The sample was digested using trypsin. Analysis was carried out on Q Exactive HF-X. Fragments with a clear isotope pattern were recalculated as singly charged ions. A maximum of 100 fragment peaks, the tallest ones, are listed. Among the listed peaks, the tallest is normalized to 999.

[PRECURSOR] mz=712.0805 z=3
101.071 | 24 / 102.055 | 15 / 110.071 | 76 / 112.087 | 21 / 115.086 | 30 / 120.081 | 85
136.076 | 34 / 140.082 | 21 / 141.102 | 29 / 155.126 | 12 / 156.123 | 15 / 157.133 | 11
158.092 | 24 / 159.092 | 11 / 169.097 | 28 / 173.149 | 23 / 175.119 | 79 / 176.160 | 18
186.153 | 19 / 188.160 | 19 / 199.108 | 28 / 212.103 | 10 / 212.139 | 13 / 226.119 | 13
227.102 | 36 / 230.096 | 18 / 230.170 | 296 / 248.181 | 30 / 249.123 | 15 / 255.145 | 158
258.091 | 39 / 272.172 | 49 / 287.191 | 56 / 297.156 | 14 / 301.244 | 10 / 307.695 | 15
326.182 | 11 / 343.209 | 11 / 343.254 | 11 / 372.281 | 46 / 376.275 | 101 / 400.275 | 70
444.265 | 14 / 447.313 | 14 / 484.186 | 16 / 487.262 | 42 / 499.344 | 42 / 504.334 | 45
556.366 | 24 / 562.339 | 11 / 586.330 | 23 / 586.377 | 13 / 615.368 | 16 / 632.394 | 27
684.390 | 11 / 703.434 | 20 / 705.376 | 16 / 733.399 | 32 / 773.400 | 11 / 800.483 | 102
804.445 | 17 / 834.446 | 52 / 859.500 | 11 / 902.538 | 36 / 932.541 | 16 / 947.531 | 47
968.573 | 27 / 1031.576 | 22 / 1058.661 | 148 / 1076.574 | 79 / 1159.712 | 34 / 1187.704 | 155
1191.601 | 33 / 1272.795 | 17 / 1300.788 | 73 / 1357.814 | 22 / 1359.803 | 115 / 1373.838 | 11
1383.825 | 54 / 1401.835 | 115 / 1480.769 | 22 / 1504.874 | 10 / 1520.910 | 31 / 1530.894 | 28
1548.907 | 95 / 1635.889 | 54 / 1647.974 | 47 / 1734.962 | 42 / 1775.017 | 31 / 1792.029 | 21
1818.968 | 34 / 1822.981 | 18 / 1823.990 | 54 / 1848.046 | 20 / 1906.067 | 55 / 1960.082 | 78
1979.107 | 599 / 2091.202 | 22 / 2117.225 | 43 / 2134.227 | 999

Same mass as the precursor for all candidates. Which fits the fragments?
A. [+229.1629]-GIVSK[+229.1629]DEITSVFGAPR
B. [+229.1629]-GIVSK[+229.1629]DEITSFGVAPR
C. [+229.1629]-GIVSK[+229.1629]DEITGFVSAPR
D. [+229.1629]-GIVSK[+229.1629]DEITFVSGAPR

D, which is [+229.1629]-GIVSK[+229.1629]DEITFVSGAPR. Matched fragment ions of the b and y series: 21 for A, 21 for B, 21 for C and 24 for D.

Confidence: high
Peaks accounted for: y1 175.119 | y2 272.172 | y3 343.209 | y5 487.262 | y6 586.330 | y7 733.399 | y8 834.446 | y9 947.531 | y10 1076.574 | y11 1191.601 | y13 1635.889 | y14 1734.962 | y15 1848.046 | b1 287.191 | b2 400.275 | b3 499.344 | b4 586.377 | b6 1058.661 | b7 1187.704 | b8 1300.788 | b9 1401.835 | b10 1548.907 | b11 1647.974 | b13 1792.029 | y1-NH3 158.092 | y2-NH3 255.145 | y3-NH3 326.182 | b9-H2O 1383.825 | b10-H2O 1530.894 | b12-NH3++ 859.500 | a2 372.281 | a7 1159.712 | a8 1272.795 | a9 1373.838 | a10 1520.910 | precursor 2134.227 | int GAP 226.119 | imm E 102.055 | imm R-NH3 112.087 | imm F 120.081 | cleaved tag 230.170